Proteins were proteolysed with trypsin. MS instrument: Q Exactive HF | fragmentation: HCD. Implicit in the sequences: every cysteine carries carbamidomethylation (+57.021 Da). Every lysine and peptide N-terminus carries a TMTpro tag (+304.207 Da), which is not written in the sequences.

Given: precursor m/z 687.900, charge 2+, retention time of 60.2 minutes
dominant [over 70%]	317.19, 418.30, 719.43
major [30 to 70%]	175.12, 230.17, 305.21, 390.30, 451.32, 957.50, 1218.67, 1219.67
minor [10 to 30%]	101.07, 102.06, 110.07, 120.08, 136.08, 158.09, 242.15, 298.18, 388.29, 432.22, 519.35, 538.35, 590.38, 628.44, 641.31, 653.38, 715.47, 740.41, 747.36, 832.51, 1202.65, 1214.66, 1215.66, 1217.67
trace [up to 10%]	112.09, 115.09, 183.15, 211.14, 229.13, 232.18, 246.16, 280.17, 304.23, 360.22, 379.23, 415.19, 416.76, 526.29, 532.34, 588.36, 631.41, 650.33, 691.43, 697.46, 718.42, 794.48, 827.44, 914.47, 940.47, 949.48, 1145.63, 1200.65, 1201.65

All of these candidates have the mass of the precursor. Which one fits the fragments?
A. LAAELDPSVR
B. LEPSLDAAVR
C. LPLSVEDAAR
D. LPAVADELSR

Final answer: C, LPLSVEDAAR.

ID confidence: 99%
Fragment ions:
| m/z | ion |
|---|---|
| 418.30 | b1 |
| 317.19 | y3 |
| 957.50 | y9 |
| 305.21 | whole tag |
| 175.12 | y1 |
| 390.30 | a1 |
| 432.22 | y4 |
| 102.06 | immonium E |
| 158.09 | y1-NH3 |
| 298.18 | int(PLS) |
| 715.47 | b4 |
| 641.31 | int(PLSVED) |
| 747.36 | y7 |
| 628.44 | b3 |
| 280.17 | int(PLS-H2O) |
| 940.47 | y9-NH3 |
| 526.29 | int(PLSVE) |
| 697.46 | b4-H2O |
| 229.13 | y2-NH3 |
| 246.16 | y2 |
| 112.09 | immonium R-NH3 |
| 415.19 | y4-NH3 |